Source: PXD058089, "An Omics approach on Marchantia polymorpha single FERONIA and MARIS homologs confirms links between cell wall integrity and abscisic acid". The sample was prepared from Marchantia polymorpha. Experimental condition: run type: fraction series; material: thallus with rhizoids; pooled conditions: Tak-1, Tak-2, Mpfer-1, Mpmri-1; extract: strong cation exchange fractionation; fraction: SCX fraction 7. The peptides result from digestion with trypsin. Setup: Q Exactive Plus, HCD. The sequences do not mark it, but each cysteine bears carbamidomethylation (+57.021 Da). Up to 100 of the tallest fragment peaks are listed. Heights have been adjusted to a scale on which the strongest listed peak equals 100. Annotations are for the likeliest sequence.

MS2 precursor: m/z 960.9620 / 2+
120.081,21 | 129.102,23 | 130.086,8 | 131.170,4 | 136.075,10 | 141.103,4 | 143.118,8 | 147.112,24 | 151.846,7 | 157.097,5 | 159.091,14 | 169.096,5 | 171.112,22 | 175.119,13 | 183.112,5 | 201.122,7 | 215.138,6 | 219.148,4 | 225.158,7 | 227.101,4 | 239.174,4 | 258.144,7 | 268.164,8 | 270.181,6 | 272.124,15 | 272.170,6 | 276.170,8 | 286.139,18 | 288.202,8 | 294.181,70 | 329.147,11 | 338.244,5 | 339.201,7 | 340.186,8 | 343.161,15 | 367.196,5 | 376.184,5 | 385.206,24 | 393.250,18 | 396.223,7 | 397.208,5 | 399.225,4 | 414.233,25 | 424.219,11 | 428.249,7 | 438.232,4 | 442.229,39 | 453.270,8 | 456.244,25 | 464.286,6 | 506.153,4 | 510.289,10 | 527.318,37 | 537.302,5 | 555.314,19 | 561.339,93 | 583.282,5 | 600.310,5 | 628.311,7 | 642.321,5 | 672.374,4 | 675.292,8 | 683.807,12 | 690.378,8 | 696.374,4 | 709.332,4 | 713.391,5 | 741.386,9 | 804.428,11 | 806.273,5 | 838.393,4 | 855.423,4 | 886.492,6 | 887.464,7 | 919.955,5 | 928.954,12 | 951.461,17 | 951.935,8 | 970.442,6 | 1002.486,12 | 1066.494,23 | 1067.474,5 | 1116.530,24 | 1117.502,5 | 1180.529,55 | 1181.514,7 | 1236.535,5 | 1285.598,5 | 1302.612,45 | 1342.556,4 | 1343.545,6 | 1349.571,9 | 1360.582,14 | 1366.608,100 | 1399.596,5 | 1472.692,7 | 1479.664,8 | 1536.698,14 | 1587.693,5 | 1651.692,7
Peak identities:
y1	147.11
y2	294.18
y3	393.25
y4	464.29
y5	561.34
y6	690.38
y7	804.43
y8	951.46
y9	1066.49
y10	1180.53
y11	1366.61
y11++	683.81
b2	171.11
b3	270.18
b4	385.21
b5	442.23
b6	555.31
b7	741.39
b10	1117.50
b12	1360.58
y1-H2O	129.10
y1-NH3	130.09
y2-H2O	276.17
y6-H2O	672.37
y8-CH4SO	887.46
y9-CH4SO	1002.49
y10-CH4SO	1116.53
y11-CH4SO	1302.61
y11-NH3	1349.57
y11-NH3++	675.29
b4-H2O	367.20
b5-H2O	424.22
b6-H2O	537.30
b12-NH3	1343.55
a2	143.12
a5	414.23
a6	527.32
int. PA-CO	141.10
int. GV	157.10
int. PA	169.10
int. EP	227.10
int. PAV	268.16
int. GVD	272.12
int. DGI	286.14
int. GVDG	329.15
int. EPAV	397.21
int. DM[Oxidation]NE	506.15
immonium F	120.08
immonium W	159.09
Match: IGVDGIWNDM[Oxidation]NEPAVFK
Confidence in the match: 0.99
Modified residues: oxidation on M10
Chemical formula: C86H129N21O27S
Intensity explained: 73%
Bond coverage: 15 of 16
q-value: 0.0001
Precursor neutral mass: 1919.909 Da
Order taken from the database: I1-G2